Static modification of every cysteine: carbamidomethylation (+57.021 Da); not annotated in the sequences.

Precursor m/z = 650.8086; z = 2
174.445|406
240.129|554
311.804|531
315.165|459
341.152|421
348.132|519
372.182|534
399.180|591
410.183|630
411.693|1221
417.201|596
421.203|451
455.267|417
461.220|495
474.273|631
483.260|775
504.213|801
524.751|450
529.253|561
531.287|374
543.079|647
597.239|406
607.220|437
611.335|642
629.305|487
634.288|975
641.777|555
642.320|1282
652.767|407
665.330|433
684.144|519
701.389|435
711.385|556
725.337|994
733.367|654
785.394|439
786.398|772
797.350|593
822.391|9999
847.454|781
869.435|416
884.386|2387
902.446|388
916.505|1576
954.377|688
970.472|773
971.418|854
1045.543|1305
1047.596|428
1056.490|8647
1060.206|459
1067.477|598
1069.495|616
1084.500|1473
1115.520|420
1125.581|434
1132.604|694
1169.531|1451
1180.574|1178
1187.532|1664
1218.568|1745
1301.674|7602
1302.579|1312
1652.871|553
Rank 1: IMSFPDQYATK (0.90)
PTMs: none; Molecular formula: C59H89N13O18S; Theoretical neutral mass: 1299.6169 Da; Precursor error: -11.0 ppm; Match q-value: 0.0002; Taxon: Periconia digitata; Residues the ladder does not order: S3-F4, D6-K11
Assigned peaks: 461.220 = b4-H2O; 725.337 = y6; 822.391 = y7; 1056.490 = y9; 1169.531 = y10-H2O; 1187.532 = y10

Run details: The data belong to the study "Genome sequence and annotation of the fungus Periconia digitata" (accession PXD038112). Species sampled: Periconia digitata. Proteins were proteolysed with trypsin. The measurements were made on timsTOF Pro.